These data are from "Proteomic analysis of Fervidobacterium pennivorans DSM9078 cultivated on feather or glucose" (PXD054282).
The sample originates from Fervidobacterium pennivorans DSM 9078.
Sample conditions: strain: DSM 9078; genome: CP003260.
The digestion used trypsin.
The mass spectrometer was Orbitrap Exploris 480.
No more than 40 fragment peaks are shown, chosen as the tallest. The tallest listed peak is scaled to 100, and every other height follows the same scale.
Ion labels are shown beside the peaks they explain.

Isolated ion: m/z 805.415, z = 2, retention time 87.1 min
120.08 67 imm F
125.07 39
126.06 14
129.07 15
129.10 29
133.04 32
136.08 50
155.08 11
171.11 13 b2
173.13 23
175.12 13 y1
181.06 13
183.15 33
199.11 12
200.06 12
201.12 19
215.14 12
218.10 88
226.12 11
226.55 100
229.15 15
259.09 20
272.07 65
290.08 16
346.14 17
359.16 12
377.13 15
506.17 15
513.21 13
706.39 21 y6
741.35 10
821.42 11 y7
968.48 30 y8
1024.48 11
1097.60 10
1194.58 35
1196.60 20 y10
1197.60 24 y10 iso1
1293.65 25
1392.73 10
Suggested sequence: VASGVDIFDSVFPTR [fairly high]
Mods: none; Elemental formula: C73H112N18O23; Bond coverage: 6 of 14; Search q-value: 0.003; Organism: Fervidobacterium pennivorans; Order not fixed by the main ion series: V1-A2, S3-V5, D6-I7, S10-T14